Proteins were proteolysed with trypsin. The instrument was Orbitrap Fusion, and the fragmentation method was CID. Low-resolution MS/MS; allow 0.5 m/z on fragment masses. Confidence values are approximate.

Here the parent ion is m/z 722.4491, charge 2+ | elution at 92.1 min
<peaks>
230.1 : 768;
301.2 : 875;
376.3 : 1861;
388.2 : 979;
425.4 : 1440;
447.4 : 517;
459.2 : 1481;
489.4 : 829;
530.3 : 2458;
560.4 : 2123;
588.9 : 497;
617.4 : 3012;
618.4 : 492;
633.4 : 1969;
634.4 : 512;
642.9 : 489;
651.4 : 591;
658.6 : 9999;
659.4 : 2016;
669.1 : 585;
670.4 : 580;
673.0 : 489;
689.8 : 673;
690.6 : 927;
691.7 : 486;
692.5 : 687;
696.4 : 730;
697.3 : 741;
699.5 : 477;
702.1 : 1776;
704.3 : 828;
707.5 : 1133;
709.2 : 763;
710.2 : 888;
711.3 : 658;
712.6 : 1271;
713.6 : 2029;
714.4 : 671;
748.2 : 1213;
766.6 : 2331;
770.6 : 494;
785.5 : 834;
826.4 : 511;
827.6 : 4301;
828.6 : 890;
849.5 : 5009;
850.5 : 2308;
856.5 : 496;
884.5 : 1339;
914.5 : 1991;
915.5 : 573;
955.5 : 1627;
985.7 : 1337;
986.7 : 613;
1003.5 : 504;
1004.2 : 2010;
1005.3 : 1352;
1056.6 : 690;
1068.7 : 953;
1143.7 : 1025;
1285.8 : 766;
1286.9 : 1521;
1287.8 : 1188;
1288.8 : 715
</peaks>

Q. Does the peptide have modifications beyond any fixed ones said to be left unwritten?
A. Yes, report a TMT 6/10/11-plex tag on the N-terminus and a TMT 6/10/11-plex tag on K11.

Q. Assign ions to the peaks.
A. 376.3 y1 | 489.4 y2 | 560.4 y3 | 827.6 y6 | 914.5 y7 | 985.7 y8 | 1056.6 y9 | 1143.7 y10 | 301.2 b1 | 388.2 b2 | 459.2 b3 | 530.3 b4 | 617.4 b5 | 714.4 b6 | 785.5 b7 | 884.5 b8 | 955.5 b9 | 1068.7 b10 | 696.4 b6-H2O | 697.3 b6-NH3 | 856.5 a8 | 713.6 precursor-H2O(2+) | 618.4 b5 13C | 828.6 y6 13C | 915.5 y7 13C | 986.7 y8 13C

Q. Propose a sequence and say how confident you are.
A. {"(tmt)-ASAASPAVALK(tmt)": 0.99}

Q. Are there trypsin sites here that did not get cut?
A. It has none.